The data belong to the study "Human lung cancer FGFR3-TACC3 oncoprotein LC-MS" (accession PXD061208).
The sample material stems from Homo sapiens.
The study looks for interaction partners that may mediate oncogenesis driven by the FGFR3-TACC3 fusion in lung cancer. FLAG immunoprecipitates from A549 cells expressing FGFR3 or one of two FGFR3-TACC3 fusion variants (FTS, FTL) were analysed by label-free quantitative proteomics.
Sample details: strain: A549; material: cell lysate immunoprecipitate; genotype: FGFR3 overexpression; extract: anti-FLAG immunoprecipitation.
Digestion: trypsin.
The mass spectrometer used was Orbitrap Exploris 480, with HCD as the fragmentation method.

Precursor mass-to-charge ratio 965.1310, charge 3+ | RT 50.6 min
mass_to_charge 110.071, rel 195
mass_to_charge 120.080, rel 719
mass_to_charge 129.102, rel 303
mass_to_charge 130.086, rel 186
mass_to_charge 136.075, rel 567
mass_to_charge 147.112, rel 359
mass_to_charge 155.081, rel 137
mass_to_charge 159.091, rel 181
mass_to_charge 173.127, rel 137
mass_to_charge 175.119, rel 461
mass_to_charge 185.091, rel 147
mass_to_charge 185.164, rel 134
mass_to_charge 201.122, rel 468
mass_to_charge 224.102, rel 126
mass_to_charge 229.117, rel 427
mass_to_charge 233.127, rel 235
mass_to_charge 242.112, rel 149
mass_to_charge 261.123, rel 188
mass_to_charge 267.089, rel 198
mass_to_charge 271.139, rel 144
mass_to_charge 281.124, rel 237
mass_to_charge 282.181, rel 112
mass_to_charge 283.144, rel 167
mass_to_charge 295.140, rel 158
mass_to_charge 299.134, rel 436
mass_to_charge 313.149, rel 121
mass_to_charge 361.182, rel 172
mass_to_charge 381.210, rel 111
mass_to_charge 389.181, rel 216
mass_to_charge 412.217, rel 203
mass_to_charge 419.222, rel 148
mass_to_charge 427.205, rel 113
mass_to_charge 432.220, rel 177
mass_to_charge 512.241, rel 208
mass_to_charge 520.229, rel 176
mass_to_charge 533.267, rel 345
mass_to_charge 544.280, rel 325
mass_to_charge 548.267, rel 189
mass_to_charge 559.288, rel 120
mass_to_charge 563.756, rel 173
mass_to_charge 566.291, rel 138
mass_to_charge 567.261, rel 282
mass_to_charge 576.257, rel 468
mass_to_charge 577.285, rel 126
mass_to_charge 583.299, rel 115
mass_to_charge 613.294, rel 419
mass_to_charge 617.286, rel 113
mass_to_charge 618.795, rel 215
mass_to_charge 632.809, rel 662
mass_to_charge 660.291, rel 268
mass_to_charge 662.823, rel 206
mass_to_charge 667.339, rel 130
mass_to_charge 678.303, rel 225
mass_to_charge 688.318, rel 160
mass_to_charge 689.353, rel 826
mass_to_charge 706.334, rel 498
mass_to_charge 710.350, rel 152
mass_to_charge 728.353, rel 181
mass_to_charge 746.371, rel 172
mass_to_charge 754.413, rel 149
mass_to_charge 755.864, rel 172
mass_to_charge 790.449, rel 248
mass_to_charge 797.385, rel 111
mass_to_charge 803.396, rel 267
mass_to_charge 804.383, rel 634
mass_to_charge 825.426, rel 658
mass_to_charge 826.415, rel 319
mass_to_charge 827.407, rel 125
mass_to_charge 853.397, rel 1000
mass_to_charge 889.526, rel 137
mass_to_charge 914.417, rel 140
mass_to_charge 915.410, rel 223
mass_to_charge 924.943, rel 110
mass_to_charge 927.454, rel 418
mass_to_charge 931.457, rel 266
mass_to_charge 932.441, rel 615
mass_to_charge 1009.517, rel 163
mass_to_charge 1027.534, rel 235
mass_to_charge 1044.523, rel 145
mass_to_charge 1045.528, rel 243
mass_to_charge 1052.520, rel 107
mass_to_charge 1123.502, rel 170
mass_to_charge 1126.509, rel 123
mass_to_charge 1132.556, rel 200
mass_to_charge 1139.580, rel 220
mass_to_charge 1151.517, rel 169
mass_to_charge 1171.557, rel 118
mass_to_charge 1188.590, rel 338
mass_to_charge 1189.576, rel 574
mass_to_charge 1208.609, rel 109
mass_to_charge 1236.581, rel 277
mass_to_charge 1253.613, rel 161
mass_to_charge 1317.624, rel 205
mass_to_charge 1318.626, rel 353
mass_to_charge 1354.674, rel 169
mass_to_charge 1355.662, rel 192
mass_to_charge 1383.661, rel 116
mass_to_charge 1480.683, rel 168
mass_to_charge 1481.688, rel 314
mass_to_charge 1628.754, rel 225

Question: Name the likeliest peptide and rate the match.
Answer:
1. MHPALSAFPSNIFYEGSLQNGVTAADR | high, 99%

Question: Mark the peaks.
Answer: imm. H = 110.071, imm. F = 120.080, imm. Y = 136.075, y1+ = 175.119, internal-NGV = 271.139, internal-PSN-H2O = 281.124, internal-PAL = 282.181, internal-PSN = 299.134, y3+ = 361.182, internal-PSNI = 412.217, y4+ = 432.220, y5+ = 533.267, internal-PSNIF = 559.288, y11++ = 566.291, b11++ = 577.285, y7+ = 689.353, y8+ = 803.396, b15++ = 853.397, y9-NH3+ = 914.417, y9+ = 931.457, y10-NH3+ = 1027.534, y10+ = 1044.523, y12-NH3+ = 1171.557, y12+ = 1188.590, y13+ = 1317.624, y14+ = 1480.683

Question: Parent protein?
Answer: Regulator of nonsense transcripts 1 (UPF1, Q92900), residues 715 to 741.

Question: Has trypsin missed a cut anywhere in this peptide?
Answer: No.

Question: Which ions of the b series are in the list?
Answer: b11 and b15.